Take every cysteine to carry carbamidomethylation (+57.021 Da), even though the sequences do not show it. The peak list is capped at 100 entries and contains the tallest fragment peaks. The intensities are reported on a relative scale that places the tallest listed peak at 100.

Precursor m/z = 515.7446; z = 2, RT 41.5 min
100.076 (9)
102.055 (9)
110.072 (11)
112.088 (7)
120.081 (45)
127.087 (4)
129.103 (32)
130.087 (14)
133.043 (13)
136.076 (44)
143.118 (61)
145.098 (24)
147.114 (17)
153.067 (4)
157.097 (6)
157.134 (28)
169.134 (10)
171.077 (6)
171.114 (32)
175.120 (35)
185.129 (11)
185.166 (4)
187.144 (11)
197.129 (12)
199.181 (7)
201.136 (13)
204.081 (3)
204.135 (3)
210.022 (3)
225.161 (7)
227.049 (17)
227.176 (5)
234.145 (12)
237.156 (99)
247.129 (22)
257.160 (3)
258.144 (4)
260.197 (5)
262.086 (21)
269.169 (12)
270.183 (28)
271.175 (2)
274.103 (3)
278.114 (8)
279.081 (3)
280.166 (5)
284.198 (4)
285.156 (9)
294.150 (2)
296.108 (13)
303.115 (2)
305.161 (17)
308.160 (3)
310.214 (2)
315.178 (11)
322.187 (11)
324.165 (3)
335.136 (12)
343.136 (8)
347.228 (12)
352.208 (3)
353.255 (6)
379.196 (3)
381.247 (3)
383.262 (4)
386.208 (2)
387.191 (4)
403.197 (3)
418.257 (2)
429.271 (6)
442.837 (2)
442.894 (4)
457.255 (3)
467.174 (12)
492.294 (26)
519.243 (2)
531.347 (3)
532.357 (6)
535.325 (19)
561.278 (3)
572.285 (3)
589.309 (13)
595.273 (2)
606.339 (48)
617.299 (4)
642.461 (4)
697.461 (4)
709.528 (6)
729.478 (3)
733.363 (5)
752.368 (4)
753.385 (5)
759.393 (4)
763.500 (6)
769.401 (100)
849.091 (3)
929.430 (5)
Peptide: TCYNGLFR, 0.99
Elemental formula: C45H67N13O13S | Monoisotopic mass: 1029.4702 Da | Precursor mass error: +4.3 ppm | Intensity explained: 35% | Bonds covered: 6 of 7 | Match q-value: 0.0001 | Residues whose order the peaks leave open: G5-L6
Peak identities:
  112.088 immonium R-NH3
  120.081 immonium F
  133.043 immonium C(cam)
  136.076 immonium Y
  175.120 y1
  262.086 b2
  285.156 int NGL
  305.161 y2-NH3
  322.187 y2
  335.136 int YNG
  492.294 y4
  589.309 y5-NH3
  606.339 y5
  752.368 y6-NH3
  769.401 y6
  929.430 y7

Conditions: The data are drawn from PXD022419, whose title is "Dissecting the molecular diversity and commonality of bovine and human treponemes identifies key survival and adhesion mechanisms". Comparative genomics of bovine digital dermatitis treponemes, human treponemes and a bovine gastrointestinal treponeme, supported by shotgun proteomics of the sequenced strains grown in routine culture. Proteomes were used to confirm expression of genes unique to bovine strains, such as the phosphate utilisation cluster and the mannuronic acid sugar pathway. Sample details: material: cell pellet. Peptides were produced with trypsin as the protease. Instrument = Q Exactive.